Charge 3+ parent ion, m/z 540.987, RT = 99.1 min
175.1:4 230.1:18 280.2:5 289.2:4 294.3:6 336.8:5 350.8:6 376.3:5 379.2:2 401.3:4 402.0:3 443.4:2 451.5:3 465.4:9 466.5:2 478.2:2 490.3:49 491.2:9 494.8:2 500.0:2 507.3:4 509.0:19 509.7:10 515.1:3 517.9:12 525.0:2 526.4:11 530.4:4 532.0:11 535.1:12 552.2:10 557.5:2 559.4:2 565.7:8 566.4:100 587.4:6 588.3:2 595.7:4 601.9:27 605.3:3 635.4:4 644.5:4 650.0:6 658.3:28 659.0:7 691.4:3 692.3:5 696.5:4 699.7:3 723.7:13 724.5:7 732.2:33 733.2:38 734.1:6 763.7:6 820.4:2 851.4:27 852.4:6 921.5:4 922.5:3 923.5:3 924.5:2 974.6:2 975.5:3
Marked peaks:
y1 175.1
y4 490.3
y5 605.3
y6 692.3
y7 820.4
y8 921.5
y9++ 517.9
b1 587.4
b4++ 465.4
b5++ 509.0
b6++ 566.4
b7++ 601.9
b8++ 658.3
b9++ 723.7
a1 559.4
prec-H2O+++ 535.1
y4 isotope 491.2
b1 isotope 588.3
Likeliest peptide: (tmt)-K(tmt)ITQSN(deam)AIMR
ID confidence: high, 99%
Calculated monoisotopic mass: 1619.9435 Da
Bonds covered: 9 of 9
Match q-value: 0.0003
Observed mass: 1619.939 Da

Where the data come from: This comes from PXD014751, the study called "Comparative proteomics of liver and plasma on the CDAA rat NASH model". The sample was sourced from Rattus norvegicus. Conditions of this sample: strain: Han Wistar (RjHan:WI); time: 12 weeks on diet; diet: CDAA and CSAA animals mixed in one TMT plex. The proteins had been digested by trypsin. The spectra come from Orbitrap Fusion Lumos, and fragmentation was by CID. The fragment scans are low resolution (about ±0.5 m/z).